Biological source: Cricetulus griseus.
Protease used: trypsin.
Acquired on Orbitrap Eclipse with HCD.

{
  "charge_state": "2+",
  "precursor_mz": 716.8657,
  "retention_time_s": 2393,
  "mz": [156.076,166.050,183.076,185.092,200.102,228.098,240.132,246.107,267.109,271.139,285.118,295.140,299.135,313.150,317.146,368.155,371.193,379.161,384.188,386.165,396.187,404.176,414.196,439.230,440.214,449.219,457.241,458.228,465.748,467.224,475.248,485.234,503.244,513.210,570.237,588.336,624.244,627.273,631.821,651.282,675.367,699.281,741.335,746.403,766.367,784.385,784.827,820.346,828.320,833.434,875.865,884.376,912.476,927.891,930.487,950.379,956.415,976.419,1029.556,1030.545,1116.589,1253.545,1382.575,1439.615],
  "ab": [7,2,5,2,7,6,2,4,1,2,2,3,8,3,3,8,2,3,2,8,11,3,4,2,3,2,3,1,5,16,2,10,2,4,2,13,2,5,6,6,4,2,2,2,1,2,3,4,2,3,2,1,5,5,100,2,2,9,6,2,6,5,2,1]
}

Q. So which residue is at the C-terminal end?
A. Lysine, K.

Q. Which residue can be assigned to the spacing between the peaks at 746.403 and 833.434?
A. The peaks are 87.031 apart, matching serine (S) with residue mass 87.032.

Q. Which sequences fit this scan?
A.
#1 SGTASVPSASPGTSVK [confident, 99%]

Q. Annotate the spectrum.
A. 185.092 int PS, 228.098 b3-H2O+, 246.107 b3+, 299.135 b4-H2O+, 313.150 int ASPG, 317.146 b4+, 371.193 int SVPS, 386.165 b5-H2O+, 404.176 b5+, 440.214 int PSASP, 465.748 y10++, 475.248 a6+, 485.234 b6-H2O+, 503.244 b6+, 588.336 y6+, 675.367 y7+, 746.403 y8+, 833.434 y9+, 912.476 y10-H2O+, 930.487 y10+, 1029.556 y11+, 1116.589 y12+

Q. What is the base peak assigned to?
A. At m/z 930.487: y10+, corresponding to the last 10 residues (PSASPGTSVK), charge 1+.

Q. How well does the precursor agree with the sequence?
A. The m/z calculates to 716.8675, so the error is -2.6 ppm.